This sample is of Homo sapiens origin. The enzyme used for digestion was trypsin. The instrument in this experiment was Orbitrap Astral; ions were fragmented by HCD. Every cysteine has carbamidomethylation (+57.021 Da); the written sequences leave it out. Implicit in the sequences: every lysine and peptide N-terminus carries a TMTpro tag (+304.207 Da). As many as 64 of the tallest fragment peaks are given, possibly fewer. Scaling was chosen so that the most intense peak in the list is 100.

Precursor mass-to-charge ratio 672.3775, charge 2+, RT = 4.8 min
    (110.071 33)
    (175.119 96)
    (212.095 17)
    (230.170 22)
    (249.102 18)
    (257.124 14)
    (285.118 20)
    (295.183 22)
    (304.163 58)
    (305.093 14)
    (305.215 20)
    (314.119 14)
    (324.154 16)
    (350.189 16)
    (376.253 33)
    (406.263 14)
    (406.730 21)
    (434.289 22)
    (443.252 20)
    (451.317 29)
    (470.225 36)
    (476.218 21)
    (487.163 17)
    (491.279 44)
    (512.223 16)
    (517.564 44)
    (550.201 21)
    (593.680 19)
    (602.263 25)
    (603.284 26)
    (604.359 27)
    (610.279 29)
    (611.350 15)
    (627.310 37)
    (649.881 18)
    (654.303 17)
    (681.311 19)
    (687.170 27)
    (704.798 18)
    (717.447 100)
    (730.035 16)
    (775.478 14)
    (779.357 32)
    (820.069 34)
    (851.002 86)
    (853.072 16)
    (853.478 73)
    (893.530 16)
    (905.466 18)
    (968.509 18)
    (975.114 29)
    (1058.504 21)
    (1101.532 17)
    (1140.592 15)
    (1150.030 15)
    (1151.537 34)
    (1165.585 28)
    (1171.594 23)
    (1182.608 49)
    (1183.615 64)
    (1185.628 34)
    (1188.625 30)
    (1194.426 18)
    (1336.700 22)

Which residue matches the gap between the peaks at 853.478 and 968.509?
The difference is 115.031, which corresponds to aspartate (D), residue mass 115.027.

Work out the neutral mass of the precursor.
A neutral mass of 1342.740 Da follows from (m/z − 1.00728) × 2.

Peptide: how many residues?
A total of 9 residues.

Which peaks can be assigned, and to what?
175.119  y1 +R
304.163  y2 +E
627.310  y5 +PPE
853.478  y7 +LL
968.509  y8 +D
376.253  b1 +A
491.279  b2 +D
604.359  b3 +L
717.447  b4 +L
610.279  y5-NH3
324.154  PPE internal
305.215  intact tag

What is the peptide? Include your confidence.
ADLLPPEER
Chance of being right: 0.99

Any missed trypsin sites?
The peptide contains none.

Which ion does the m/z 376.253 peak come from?
Identity of m/z 376.253: b1 - the first residue (A), charge 1+.